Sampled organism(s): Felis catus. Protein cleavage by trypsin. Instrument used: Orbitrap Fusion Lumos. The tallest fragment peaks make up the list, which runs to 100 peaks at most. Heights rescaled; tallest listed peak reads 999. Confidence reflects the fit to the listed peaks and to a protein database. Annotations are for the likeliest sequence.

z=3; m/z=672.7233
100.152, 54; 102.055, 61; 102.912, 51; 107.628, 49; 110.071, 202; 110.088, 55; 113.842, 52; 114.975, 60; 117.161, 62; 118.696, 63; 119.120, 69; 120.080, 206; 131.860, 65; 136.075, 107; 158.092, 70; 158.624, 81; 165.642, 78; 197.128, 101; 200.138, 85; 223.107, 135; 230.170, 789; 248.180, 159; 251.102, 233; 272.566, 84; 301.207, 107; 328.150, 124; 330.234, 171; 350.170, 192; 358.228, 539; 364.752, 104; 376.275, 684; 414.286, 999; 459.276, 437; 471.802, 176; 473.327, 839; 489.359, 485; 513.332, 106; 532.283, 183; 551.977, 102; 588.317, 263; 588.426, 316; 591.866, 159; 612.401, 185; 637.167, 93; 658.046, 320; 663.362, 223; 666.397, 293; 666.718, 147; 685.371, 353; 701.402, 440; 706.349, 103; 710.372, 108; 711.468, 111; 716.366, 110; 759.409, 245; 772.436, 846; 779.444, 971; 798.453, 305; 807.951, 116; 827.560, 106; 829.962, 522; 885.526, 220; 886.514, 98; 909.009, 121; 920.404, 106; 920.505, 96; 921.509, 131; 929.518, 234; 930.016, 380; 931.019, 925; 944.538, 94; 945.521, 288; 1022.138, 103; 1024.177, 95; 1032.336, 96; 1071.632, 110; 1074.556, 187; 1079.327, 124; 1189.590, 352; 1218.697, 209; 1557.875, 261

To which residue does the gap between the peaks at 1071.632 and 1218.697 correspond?
Delta = 147.065; match: phenylalanine (F) (residue mass 147.068).

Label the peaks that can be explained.
y1 +K(+229.16): 376.275
y2 +P: 473.327
y4++ +VR: 364.752
y5 +V: 827.560
y5++: 414.286
y6++ +D: 471.802
y7 +E: 1071.632
y8 +F: 1218.697
y9++ +L: 666.397
y11 +PE: 1557.875
y11++: 779.444
y12++ +T: 829.962
b1 +(+229.16)-Q: 358.228
b2 +T: 459.276
b4 +PE: 685.371
b5 +L: 798.453
b6 +F: 945.521
b7 +E: 1074.556
b8 +D: 1189.590
y3-NH3: 612.401
y4-NH3: 711.468
a1: 330.234
parent-H2O+++: 666.718
internal TPE: 328.150
E immonium: 102.055
F immonium: 120.080
cleaved tag: 230.170

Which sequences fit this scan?
(+229.16)-QTPELFEDVVRPK(+229.16) - 0.99

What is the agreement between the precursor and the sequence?
Calculated m/z: 672.7225; error: +1.2 ppm.

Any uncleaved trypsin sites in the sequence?
None.

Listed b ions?
b1, b2, b4, b5, b6, b7 and b8.

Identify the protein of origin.
Fatty acid synthase (FASN, A0ABI7YDG3), residues 2138 to 2150.